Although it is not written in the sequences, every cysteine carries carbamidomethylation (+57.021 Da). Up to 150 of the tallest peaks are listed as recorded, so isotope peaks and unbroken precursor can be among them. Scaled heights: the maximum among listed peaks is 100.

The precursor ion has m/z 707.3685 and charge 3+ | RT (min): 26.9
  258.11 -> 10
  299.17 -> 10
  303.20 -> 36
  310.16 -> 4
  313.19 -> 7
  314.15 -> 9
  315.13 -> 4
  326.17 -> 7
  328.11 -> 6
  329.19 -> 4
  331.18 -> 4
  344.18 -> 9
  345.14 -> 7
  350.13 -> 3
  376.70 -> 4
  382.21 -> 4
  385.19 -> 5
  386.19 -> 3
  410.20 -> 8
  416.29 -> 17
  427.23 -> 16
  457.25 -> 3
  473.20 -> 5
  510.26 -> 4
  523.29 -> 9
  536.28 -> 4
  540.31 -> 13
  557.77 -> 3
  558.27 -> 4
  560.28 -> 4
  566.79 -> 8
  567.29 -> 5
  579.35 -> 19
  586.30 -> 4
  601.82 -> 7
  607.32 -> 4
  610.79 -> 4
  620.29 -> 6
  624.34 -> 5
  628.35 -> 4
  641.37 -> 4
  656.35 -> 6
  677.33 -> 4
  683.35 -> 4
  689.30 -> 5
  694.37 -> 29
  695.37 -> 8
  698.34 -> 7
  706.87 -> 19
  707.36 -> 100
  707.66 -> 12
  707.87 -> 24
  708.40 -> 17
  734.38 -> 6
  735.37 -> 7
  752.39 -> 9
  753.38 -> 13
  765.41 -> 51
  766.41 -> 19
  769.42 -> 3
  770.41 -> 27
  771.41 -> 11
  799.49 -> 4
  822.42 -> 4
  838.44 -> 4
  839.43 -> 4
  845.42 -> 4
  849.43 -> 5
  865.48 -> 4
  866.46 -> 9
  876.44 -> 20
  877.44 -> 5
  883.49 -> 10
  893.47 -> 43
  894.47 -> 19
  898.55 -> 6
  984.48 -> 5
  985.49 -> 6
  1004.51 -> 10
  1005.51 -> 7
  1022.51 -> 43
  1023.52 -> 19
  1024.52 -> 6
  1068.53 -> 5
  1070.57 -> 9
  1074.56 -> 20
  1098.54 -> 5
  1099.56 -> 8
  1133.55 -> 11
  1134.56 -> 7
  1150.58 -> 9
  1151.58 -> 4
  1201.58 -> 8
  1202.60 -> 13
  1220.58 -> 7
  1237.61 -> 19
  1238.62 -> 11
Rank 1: LNAQLTELSQEQADYIGVK - 0.99
Modified residues: none; Calculated mass: 2119.0797 Da; Precursor mass error: +1.9 ppm; Share of listed intensity explained: 59%; Cleavages seen: 14 of 18; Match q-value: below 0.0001; Source protein: Adenosylhomocysteinase (ahcY, Q1CY84); Stretches of unproven order: L1-A3, G17-K19
Identified fragments:
| m/z | ion |
|---|---|
| 303.20 | y3 +GVK |
| 416.29 | y4 +I |
| 579.35 | y5 +Y |
| 694.37 | y6 +D |
| 765.41 | y7 +A |
| 893.47 | y8 +Q |
| 1022.51 | y9 +E |
| 1150.58 | y10 +Q |
| 1237.61 | y11 +S |
| 299.17 | b3 +LNA |
| 427.23 | b4 +Q |
| 540.31 | b5 +L |
| 641.37 | b6 +T |
| 770.41 | b7 +E |
| 883.49 | b8 +L |
| 876.44 | y8-NH3 |
| 1004.51 | y9-H2O |
| 1133.55 | y10-NH3 |
| 566.79 | y10-H2O++ |
| 1220.58 | y11-NH3 |
| 610.79 | y11-NH3++ |
| 838.44 | y15-H2O++ |
| 410.20 | b4-NH3 |
| 523.29 | b5-NH3 |
| 624.34 | b6-NH3 |
| 752.39 | b7-H2O |
| 753.38 | b7-NH3 |
| 865.48 | b8-H2O |
| 866.46 | b8-NH3 |
| 258.11 | int. QE |
| 314.15 | int. NAQ |
| 315.13 | int. QAD |
| 326.17 | int. LTE-H2O |
| 344.18 | int. LTE |
| 345.14 | int. SQE |
| 350.13 | int. ADY |
| 473.20 | int. SQEQ |
| 567.29 | y10-H2O++ isotope |
| 695.37 | y6 isotope |
| 771.41 | b7 isotope |
| 877.44 | y8-NH3 isotope |
| 894.47 | y8 isotope |
| 1005.51 | y9-H2O isotope |
| 1023.52 | y9 isotope |
| 1024.52 | y9 2nd isotope |
| 1134.56 | y10-NH3 isotope |
| 1151.58 | y10 isotope |
| 1238.62 | y11 isotope |

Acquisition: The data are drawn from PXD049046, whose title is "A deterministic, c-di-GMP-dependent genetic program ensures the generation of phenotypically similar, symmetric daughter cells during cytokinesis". Organism(s): Myxococcus xanthus. The digesting enzyme was trypsin. Data were collected with HCD fragmentation on Orbitrap Exploris 480.